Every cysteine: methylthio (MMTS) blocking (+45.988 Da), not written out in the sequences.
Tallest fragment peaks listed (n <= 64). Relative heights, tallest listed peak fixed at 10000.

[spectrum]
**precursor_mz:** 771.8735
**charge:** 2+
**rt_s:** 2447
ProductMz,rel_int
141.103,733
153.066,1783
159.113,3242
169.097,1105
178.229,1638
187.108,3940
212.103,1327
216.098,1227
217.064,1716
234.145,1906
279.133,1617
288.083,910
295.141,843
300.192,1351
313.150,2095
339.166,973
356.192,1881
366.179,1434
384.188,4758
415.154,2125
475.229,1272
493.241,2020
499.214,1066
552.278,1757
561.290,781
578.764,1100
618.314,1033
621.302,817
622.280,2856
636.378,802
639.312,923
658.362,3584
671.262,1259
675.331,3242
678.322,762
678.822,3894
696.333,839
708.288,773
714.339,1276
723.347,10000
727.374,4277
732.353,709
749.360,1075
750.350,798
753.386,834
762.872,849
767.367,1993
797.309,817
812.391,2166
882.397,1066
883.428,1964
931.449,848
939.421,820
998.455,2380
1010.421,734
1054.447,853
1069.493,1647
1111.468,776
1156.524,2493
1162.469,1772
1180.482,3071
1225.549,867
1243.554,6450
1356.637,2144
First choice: SVISSADAHGGPTESK [99%]
Modifications: none; Molecular formula: C63H103N19O26; Calculated monoisotopic mass: 1541.7322 Da; Matched intensity: 41%; Cleavages seen: 11 of 15; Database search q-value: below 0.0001; Measured neutral mass: 1541.732 Da
Peak labels:
159.113  a2
169.097  b2-H2O
187.108  b2
212.103  GGP internal
234.145  y2
300.192  b3
313.150  GGPT internal
561.290  y5
578.764  y12++
618.314  y6
622.280  y13++
675.331  y7
678.822  y14++
762.872  precursor-H2O++
812.391  y8
883.428  y9
998.455  y10
1069.493  y11
1156.524  y12
1225.549  y13-H2O
1243.554  y13
1356.637  y14

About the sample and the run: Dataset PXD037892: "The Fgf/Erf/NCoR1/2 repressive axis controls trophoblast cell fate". Taxonomy: Mus musculus. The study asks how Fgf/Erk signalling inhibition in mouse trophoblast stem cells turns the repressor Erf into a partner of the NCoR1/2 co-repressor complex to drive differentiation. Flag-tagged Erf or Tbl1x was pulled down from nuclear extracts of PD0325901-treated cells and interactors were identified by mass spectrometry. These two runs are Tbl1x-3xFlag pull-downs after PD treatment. Conditions of this sample: strain: TSGFP trophoblast stem cell line; material: trophoblast stem cells; genotype: Tbl1x-3xFlag overexpression; treatment: PD0325901; dose: 3 µM; extract: anti-FLAG co-immunoprecipitation of nuclear extract, on-bead digest; method: Orbitrap Fusion Lumos. enzyme=trypsin. Precursor fragmentation: HCD.